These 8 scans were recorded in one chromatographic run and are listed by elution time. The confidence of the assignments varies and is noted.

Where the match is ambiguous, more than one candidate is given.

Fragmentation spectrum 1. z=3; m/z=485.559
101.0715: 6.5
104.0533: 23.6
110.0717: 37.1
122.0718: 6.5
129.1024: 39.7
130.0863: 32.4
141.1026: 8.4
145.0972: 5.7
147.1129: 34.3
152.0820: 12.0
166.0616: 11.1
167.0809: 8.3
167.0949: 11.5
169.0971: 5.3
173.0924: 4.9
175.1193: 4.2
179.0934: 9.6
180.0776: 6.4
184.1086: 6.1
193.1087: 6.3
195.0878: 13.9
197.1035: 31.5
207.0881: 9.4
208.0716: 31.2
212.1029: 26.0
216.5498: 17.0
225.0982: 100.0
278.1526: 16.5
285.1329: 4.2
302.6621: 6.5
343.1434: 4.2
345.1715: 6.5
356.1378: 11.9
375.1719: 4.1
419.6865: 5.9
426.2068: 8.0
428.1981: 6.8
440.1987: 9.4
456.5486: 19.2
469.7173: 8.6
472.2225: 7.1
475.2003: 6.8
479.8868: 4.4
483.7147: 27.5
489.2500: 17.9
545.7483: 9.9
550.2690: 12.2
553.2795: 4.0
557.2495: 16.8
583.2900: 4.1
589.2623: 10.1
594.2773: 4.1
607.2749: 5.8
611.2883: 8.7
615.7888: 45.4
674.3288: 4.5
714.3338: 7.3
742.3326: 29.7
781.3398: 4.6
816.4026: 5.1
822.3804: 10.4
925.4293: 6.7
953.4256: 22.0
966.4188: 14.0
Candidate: SHMGRPDGQPNMK
How sure: 0.99
Bond coverage: 9 of 12
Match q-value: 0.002
Peptide ends: one end was not made by the enzyme
Assignments: 101.0715 (Imm-Q) | 104.0533 (Imm-M) | 110.0717 (Imm-H) | 129.1024 (y1-H2O) | 130.0863 (y1-NH3) | 147.1129 (y1) | 184.1086 (internal-PN-CO) | 197.1035 (a2) | 207.0881 (b2-H2O) | 212.1029 (internal-PN) | 225.0982 (b2) | 278.1526 (y2) | 285.1329 (b5(2+)) | 343.1434 (internal-PNM) | 345.1715 (internal-MGR) | 356.1378 (b3) | 375.1719 (y3-NH3) | 419.6865 (b8(2+)) | 426.2068 (internal-GRPD) | 456.5486 (y12(3+)) | 472.2225 (y4-NH3) | 475.2003 (b9-NH3(2+)) | 479.8868 (precursor-NH3(3+)) | 483.7147 (b9(2+)) | 489.2500 (y4) | 550.2690 (y10(2+)) | 589.2623 (b11(2+)) | 607.2749 (y11-NH3(2+)) | 615.7888 (y11(2+)) | 674.3288 (y6) | 781.3398 (b7) | 966.4188 (b9)

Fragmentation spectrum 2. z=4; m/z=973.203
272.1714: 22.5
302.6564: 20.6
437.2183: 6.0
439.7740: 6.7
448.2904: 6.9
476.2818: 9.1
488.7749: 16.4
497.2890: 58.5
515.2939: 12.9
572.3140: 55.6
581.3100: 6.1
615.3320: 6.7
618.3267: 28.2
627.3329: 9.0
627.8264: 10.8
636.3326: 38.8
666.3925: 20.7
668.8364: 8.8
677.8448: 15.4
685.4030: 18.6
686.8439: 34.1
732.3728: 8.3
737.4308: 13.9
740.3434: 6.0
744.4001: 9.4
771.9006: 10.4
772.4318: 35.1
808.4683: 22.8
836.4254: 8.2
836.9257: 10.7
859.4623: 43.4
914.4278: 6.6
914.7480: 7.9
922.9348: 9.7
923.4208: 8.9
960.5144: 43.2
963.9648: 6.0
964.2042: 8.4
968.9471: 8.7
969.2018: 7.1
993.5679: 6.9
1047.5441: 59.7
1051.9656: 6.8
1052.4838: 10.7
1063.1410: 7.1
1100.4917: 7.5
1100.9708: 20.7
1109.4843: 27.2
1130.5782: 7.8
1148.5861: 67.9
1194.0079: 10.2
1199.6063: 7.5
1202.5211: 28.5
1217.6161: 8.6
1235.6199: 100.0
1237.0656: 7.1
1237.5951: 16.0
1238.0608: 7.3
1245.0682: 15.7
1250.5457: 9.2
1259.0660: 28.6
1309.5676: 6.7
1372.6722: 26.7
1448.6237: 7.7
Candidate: RRRPVNVDYDEEEGEEEDEGIHSTSTSSLGGSVPR picked at isotope +1
How sure: 0.99
Bond coverage: 20 of 34
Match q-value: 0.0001
Assignments: 272.1714 (y2) | 439.7740 (b7(2+)) | 488.7749 (b8-NH3(2+)) | 497.2890 (b8(2+)) | 515.2939 (y5) | 572.3140 (y6) | 618.3267 (y13(2+)) | 627.3329 (b10-H2O(2+)) | 627.8264 (b10-NH3(2+)) | 636.3326 (b10(2+)) | 677.8448 (y14-H2O(2+)) | 685.4030 (y7) | 686.8439 (y14(2+)) | 771.9006 (y16(2+)) | 772.4318 (y8) | 836.4254 (y17(2+)) | 836.9257 (y17(2+) M+1) | 859.4623 (y9) | 914.4278 (b15-NH3(2+)) | 922.9348 (b15(2+)) | 960.5144 (y10) | 993.5679 (b8) | 1047.5441 (y11) | 1051.9656 (b17(2+)) | 1100.4917 (b18-H2O(2+)) | 1100.9708 (b18-NH3(2+)) | 1109.4843 (b18(2+)) | 1130.5782 (y12-H2O) | 1148.5861 (y12) | 1194.0079 (b20-NH3(2+)) | 1202.5211 (b20(2+)) | 1217.6161 (y13-H2O) | 1235.6199 (y13) | 1245.0682 (y24(2+)) | 1250.5457 (b21-NH3(2+)) | 1259.0660 (b21(2+)) | 1309.5676 (y25(2+)) | 1372.6722 (y14) | 1448.6237 (y27(2+))

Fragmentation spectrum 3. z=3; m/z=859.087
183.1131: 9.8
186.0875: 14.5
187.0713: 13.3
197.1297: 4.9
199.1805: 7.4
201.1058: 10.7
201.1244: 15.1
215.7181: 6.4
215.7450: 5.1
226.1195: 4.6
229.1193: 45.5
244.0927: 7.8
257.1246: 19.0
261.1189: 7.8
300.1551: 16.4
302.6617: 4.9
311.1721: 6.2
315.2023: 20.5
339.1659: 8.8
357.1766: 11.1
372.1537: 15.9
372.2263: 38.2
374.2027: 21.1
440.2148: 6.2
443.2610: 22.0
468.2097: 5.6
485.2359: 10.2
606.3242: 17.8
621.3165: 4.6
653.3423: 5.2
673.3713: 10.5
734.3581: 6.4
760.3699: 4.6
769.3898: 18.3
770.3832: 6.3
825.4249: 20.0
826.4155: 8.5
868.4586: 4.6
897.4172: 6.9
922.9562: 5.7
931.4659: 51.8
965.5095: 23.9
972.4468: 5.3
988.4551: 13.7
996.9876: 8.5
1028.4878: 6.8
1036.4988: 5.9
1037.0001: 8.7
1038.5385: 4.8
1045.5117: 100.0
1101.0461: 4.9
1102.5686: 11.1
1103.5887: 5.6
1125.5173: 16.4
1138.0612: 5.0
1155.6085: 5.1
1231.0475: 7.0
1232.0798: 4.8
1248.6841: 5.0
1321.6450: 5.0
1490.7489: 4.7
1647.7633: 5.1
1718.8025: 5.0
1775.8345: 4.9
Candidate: LDAGQPMPDYLRDHPVYYAGPAK picked at isotope +1
How sure: 0.99
Bond coverage: 15 of 22
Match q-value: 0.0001
Assignments: 186.0875 (internal-GQ) | 187.0713 (internal-DA) | 197.1297 (internal-PV) | 201.1244 (a2) | 226.1195 (internal-QP) | 229.1193 (b2) | 244.0927 (internal-DAG) | 257.1246 (internal-AGQ) | 300.1551 (b3) | 315.2023 (y3) | 339.1659 (b4-H2O) | 357.1766 (b4) | 372.1537 (internal-DAGQ) | 372.2263 (y4) | 443.2610 (y5) | 468.2097 (b5-NH3) | 485.2359 (b5) | 606.3242 (y6) | 769.3898 (y7) | 825.4249 (y14(2+)) | 868.4586 (y8) | 922.9562 (y16-NH3(2+)) | 931.4659 (y16(2+)) | 965.5095 (y9) | 996.9876 (y17(2+)) | 1036.4988 (y18-H2O(2+)) | 1037.0001 (y18-NH3(2+)) | 1045.5117 (y18(2+)) | 1102.5686 (y10) | 1138.0612 (y20(2+))

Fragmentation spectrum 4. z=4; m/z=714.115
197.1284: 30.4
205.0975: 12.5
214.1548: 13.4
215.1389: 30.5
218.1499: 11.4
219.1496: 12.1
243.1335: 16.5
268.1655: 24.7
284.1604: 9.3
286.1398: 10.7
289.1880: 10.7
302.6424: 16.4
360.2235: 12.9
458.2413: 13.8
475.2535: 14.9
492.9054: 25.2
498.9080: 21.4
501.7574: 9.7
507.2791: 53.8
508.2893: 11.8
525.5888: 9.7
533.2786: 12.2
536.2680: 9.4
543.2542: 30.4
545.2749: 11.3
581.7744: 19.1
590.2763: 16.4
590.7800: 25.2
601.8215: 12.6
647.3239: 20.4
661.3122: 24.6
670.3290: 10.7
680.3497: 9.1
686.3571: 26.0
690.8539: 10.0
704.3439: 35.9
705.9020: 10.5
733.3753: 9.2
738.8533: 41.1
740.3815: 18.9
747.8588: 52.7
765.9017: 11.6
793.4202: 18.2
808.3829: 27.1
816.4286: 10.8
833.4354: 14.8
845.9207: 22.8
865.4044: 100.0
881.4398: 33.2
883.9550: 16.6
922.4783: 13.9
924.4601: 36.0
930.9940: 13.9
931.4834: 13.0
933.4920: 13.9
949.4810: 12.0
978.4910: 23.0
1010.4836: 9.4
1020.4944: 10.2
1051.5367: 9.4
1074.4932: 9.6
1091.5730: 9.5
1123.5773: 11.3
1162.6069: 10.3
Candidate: RNVHPESISC(cam)INSPVALLGFADDAAAK picked at isotope +1
How sure: 0.99
Bond coverage: 18 of 26
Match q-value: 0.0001
Assignments: 197.1284 (internal-PV) | 205.0975 (internal-GF) | 218.1499 (y2) | 268.1655 (internal-PVA) | 284.1604 (internal-SPV) | 289.1880 (y3) | 360.2235 (y4) | 458.2413 (b8-H2O(2+)) | 475.2535 (y5) | 498.9080 (b13(3+)) | 501.7574 (b9-H2O(2+)) | 507.2791 (b4) | 581.7744 (b10-H2O(2+)) | 590.2763 (y6) | 590.7800 (b10(2+)) | 647.3239 (b11(2+)) | 661.3122 (y7) | 704.3439 (b12(2+)) | 733.3753 (b6) | 738.8533 (b13-H2O(2+)) | 747.8588 (b13(2+)) | 808.3829 (y8) | 845.9207 (b15(2+)) | 865.4044 (y9) | 881.4398 (b16(2+)) | 933.4920 (b8) | 978.4910 (y10) | 1051.5367 (y21-H2O(2+)) | 1091.5730 (y11) | 1123.5773 (b21-NH3(2+)) | 1162.6069 (y12)

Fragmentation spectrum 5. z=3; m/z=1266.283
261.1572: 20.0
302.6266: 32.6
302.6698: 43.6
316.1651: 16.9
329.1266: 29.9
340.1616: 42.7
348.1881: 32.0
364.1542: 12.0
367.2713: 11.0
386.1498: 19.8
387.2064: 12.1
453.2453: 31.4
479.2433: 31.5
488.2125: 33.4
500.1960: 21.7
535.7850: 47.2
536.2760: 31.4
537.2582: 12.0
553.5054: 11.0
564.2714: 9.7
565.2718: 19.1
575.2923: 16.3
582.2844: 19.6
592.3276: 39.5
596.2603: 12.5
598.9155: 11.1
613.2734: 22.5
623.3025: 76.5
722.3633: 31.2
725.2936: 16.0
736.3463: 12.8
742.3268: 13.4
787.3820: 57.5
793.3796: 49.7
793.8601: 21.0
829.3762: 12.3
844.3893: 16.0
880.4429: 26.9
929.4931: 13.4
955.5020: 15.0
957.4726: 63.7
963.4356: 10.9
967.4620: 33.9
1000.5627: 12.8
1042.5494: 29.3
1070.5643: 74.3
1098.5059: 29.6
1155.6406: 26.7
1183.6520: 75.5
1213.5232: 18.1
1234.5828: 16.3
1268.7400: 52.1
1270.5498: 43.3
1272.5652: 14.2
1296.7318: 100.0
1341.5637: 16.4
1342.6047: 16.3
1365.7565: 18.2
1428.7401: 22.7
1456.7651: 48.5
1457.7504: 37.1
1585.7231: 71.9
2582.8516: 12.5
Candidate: RPSFSPDGLLLIC(cam)PAGNLETAPFAGDMSSAVSSTSNK picked at isotope +2
How sure: 0.50
Other candidates: RPSFSPDGLLLIC(cam)PAGN(deam)LETAPFAGDMSSAVSSTSNK picked at isotope +1 (0.45)
The 1 Da shift has two readings: isotope or deamidation.
Assignments for the leading candidate: 261.1572 (y2) | 316.1651 (internal-APF) | 329.1266 (internal-C(cam)PA) | 340.1616 (internal-PAGN) | 348.1881 (y3) | 386.1498 (internal-C(cam)PAG) | 387.2064 (internal-LIC(cam)) | 453.2453 (internal-PAGNL) | 479.2433 (b9(2+)) | 488.2125 (internal-PFAGD) | 535.7850 (b10(2+)) | 536.2760 (y5) | 575.2923 (b5) | 582.2844 (internal-PAGNLE) | 592.3276 (b11(2+)) | 623.3025 (y6) | 722.3633 (y7) | 787.3820 (b7) | 844.3893 (b8) | 880.4429 (y9) | 957.4726 (b9) | 967.4620 (y10) | 1070.5643 (b10) | 1098.5059 (y11) | 1183.6520 (b11) | 1213.5232 (y12) | 1268.7400 (a12) | 1270.5498 (y13) | 1296.7318 (b12) | 1456.7651 (b13) | 1585.7231 (y16)

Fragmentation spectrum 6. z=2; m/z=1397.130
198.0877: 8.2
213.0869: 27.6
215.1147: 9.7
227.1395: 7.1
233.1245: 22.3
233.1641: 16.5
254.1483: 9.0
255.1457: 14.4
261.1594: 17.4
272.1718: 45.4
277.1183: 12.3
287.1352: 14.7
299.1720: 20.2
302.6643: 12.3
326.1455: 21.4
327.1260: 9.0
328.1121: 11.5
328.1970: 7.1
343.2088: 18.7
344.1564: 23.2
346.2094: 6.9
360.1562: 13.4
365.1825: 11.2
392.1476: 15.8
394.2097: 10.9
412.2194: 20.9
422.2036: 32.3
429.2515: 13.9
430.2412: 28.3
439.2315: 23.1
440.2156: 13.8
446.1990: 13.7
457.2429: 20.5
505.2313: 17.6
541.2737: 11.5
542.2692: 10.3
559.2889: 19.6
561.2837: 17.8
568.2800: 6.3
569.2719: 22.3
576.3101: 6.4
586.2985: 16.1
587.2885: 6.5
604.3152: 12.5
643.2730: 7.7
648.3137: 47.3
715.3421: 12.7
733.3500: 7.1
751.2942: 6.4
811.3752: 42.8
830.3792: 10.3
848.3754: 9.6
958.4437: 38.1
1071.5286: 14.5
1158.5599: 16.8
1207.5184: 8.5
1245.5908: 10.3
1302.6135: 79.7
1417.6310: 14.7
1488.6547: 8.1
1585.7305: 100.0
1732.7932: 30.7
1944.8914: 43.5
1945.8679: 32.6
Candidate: GTGQLFEDPDFPADGSSLFYSMSAPR picked at isotope +1
How sure: 0.99
Bond coverage: 18 of 25
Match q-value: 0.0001
Assignments: 198.0877 (b3-H2O) | 213.0869 (internal-DP) | 233.1641 (internal-LF-CO) | 255.1457 (y2-NH3) | 261.1594 (internal-LF) | 272.1718 (y2) | 277.1183 (internal-FE) | 287.1352 (internal-TGQ) | 299.1720 (internal-GQL) | 326.1455 (b4-H2O) | 327.1260 (b4-NH3) | 328.1121 (internal-DPD) | 343.2088 (y3) | 344.1564 (b4) | 360.1562 (internal-PDF) | 392.1476 (internal-FED) | 430.2412 (y4) | 439.2315 (b5-H2O) | 440.2156 (b5-NH3) | 457.2429 (b5) | 505.2313 (internal-LFED) | 561.2837 (y5) | 586.2985 (b6-H2O) | 643.2730 (internal-PDFPAD) | 648.3137 (y6) | 715.3421 (b7-H2O) | 733.3500 (b7) | 811.3752 (y7) | 848.3754 (b8) | 958.4437 (y8) | 1071.5286 (y9) | 1158.5599 (y10) | 1207.5184 (b11) | 1245.5908 (y11) | 1302.6135 (y12) | 1417.6310 (y13) | 1585.7305 (y15) | 1732.7932 (y16) | 1944.8914 (y18)

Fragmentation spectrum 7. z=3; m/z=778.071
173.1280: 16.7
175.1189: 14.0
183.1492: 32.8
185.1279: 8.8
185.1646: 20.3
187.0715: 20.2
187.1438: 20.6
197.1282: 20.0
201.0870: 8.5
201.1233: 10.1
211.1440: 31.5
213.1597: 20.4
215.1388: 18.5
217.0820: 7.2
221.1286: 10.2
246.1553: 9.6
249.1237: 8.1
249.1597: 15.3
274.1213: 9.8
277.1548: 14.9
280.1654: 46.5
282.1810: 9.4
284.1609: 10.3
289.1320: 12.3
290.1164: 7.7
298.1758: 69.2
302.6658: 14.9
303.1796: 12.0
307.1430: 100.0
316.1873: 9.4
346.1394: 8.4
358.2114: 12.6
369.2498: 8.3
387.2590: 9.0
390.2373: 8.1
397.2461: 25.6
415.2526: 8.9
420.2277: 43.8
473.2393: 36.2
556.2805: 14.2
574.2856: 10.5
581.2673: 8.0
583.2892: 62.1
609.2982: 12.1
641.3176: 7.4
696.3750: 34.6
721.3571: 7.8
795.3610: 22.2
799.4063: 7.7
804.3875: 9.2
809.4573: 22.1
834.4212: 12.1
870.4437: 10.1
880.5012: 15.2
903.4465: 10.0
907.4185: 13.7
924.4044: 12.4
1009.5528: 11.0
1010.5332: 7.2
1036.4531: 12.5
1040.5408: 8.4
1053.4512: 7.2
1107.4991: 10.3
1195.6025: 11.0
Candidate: LTTVPLFDTFGEEALLYIC(cam)K picked at isotope +2
How sure: 0.99
Bond coverage: 10 of 19
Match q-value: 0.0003
Assignments: 173.1280 (internal-TV-CO) | 183.1492 (internal-PL-CO) | 185.1279 (internal-AL) | 187.0715 (internal-GE) | 187.1438 (a2) | 197.1282 (b2-H2O) | 201.0870 (internal-EA) | 201.1233 (internal-TV) | 211.1440 (internal-PL) | 215.1388 (b2) | 217.0820 (internal-DT) | 221.1286 (internal-TF-CO) | 249.1237 (internal-TF) | 249.1597 (internal-LY-CO) | 274.1213 (internal-IC(cam)) | 277.1548 (internal-LY) | 289.1320 (y2-H2O) | 290.1164 (y2-NH3) | 298.1758 (b3-H2O) | 307.1430 (y2) | 316.1873 (b3) | 358.2114 (internal-PLF) | 387.2590 (a4) | 390.2373 (internal-LLY) | 397.2461 (b4-H2O) | 415.2526 (b4) | 420.2277 (y3) | 473.2393 (internal-PLFD) | 574.2856 (internal-PLFDT) | 583.2892 (y4) | 696.3750 (y5) | 721.3571 (internal-PLFDTF) | 809.4573 (y6) | 880.5012 (y7) | 1195.6025 (y10)

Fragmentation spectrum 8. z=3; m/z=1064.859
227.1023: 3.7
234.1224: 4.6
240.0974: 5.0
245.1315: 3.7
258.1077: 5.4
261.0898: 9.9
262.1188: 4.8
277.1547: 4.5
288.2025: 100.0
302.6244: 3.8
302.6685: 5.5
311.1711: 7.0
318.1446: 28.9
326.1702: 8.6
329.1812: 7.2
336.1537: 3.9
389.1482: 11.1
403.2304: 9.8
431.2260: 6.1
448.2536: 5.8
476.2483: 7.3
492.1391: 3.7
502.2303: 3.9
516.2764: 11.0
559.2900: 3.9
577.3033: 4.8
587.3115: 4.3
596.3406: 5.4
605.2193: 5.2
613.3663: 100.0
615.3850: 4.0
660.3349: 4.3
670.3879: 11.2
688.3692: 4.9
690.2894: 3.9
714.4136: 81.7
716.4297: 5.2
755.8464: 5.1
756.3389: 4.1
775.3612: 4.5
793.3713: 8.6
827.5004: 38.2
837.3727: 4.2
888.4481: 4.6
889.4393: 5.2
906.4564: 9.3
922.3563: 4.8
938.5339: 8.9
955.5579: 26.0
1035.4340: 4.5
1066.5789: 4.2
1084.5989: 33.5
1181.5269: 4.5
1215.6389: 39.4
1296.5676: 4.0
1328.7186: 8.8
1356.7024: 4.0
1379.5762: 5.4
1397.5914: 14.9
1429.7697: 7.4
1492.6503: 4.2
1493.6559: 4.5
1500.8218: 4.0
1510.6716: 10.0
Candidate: LTNFTTDLC(cam)DSEIYATLM(ox)EQITPLDLR picked at isotope +3
How sure: 0.90
Bond coverage: 14 of 26
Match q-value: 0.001
Assignments: 234.1224 (internal-NF-CO) | 240.0974 (internal-EQ-H2O) | 258.1077 (internal-EQ) | 262.1188 (internal-NF) | 277.1547 (internal-IY) | 288.2025 (y2) | 311.1711 (b3-H2O) | 318.1446 (internal-YAT-H2O) | 326.1702 (internal-PLD) | 329.1812 (b3) | 336.1537 (internal-YAT) | 389.1482 (internal-DLC(cam)) | 403.2304 (y3) | 448.2536 (a4) | 476.2483 (b4) | 492.1391 (internal-C(cam)DSE) | 559.2900 (b5-H2O) | 577.3033 (b5) | 596.3406 (y5-NH3) | 613.3663 (y5) | 660.3349 (b6-H2O) | 714.4136 (y6) | 775.3612 (b7-H2O) | 793.3713 (b7) | 827.5004 (y7) | 888.4481 (b8-H2O) | 906.4564 (b8) | 938.5339 (y8-NH3) | 955.5579 (y8) | 1066.5789 (y9-H2O) | 1084.5989 (y9) | 1379.5762 (b12-H2O) | 1397.5914 (b12) | 1492.6503 (b13-H2O) | 1493.6559 (b13-NH3) | 1510.6716 (b13)

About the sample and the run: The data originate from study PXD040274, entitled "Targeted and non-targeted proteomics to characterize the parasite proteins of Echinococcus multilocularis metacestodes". The sample was obtained from Echinococcus multilocularis. The proteins were cleaved with trypsin. Fragmentation | HCD.